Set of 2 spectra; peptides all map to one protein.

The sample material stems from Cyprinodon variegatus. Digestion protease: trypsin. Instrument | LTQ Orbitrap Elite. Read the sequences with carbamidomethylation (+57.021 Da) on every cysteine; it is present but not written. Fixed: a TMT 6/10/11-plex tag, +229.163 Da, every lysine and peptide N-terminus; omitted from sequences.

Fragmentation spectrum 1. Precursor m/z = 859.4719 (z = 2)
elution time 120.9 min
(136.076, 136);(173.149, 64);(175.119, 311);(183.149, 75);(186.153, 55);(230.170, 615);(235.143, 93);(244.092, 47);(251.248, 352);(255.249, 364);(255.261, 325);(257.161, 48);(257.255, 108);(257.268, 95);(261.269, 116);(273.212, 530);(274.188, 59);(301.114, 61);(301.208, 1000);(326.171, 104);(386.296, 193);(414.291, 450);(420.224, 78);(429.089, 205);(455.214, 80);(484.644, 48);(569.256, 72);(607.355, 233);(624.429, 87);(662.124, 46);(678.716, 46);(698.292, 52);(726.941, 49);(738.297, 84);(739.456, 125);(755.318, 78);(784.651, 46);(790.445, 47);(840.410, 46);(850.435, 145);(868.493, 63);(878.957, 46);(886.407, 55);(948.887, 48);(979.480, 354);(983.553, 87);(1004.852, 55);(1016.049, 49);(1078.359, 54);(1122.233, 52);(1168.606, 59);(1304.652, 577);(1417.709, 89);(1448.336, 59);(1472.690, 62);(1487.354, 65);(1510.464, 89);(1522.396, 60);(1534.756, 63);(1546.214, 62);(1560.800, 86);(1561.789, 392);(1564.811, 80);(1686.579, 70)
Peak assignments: 175.12 y_1 +R, 274.19 y_2 +V, 607.36 y_5 +GIY, 850.44 y_7 +NE, 979.48 y_8 +E, 1304.65 y_11 +PLD, 301.21 b_1 +A, 414.29 b_2 +I, 624.43 b_4 +PL, 739.46 b_5 +D, 868.49 b_6 +E, 1168.61 b_9 +NEG, 257.16 y_2-NH3, 420.22 y_3-NH3, 273.21 a_1, 386.30 a_2, 244.09 internal-EN, 301.11 internal-NEG, 326.17 internal-PLD, 455.21 internal-PLDE, 569.26 internal-PLDEN, 136.08 immonium Y, 230.17 intact tag
Assignment: AIPLDENEGIYVR, 0.99

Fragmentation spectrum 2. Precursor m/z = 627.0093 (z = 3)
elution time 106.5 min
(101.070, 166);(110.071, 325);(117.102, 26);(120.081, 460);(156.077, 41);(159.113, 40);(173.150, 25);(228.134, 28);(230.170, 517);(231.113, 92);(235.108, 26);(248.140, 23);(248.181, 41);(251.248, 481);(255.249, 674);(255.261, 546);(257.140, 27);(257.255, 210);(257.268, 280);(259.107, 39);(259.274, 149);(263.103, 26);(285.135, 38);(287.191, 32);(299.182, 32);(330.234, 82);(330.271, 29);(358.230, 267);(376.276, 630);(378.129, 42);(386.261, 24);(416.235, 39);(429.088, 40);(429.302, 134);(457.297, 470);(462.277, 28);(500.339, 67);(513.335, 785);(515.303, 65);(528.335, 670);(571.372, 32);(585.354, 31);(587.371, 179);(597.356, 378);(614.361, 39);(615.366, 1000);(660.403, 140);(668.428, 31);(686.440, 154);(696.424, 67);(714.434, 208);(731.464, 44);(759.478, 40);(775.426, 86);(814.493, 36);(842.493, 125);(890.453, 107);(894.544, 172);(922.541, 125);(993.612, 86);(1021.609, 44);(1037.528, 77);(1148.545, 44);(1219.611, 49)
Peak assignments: 376.28 y_1 +K, 513.34 y_2 +H, 660.40 y_3 +F, 775.43 y_4 +D, 890.45 y_5 +D, 1037.53 y_6 +F, 287.19 b_1 +G, 358.23 b_2 +A, 457.30 b_3 +V, 528.34 b_4 +A, 615.37 b_5 +S, 714.43 b_6 +V, 842.49 b_7 +Q, 1219.61 b_10 +FDD, 597.36 b_5-H2O, 696.42 b_6-H2O, 330.23 a_2, 429.30 a_3, 500.34 a_4, 587.37 a_5, 686.44 a_6, 814.49 a_7, 228.13 internal-VQ, 235.11 internal-FD-CO, 257.14 internal-FH-CO, 263.10 internal-FD, 285.14 internal-FH, 378.13 internal-FDD, 101.07 immonium Q, 110.07 immonium H, 120.08 immonium F, 230.17 intact tag
Assignment: GAVASVQFDDFHK, 0.99

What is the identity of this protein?
Major vault protein (A0A3Q2D114).

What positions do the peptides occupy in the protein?
AIPLDENEGIYVR (414-426), GAVASVQFDDFHK (613-625).

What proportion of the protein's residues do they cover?
26 out of 881 residues (3%).